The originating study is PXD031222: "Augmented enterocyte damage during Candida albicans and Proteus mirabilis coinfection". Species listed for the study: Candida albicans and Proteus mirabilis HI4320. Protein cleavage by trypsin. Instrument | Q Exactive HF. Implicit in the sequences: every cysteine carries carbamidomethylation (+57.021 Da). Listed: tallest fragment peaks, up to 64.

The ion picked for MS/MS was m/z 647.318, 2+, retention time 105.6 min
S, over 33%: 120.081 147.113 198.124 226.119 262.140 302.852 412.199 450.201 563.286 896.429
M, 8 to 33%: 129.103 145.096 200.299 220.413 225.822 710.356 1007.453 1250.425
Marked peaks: y1 (147.11) | y2 (262.14) | y4 (450.20) | y5 (563.29) | y6 (710.36) | y7 (896.43) | y1-H2O (129.10) | a2 (145.10) | internal PQ-CO (198.12) | internal PQ (226.12) | internal PQW (412.20) | F immonium (120.08)
Candidates: {"ATPQWFIGMDK": "firm, 99%"}
Modified residues: none | Elemental formula: C60H88N14O16S | Explained intensity: 80% | Bond coverage: 6 of 10 | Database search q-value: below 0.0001 | Taxon: Proteus mirabilis | Precursor neutral mass: 1292.621 Da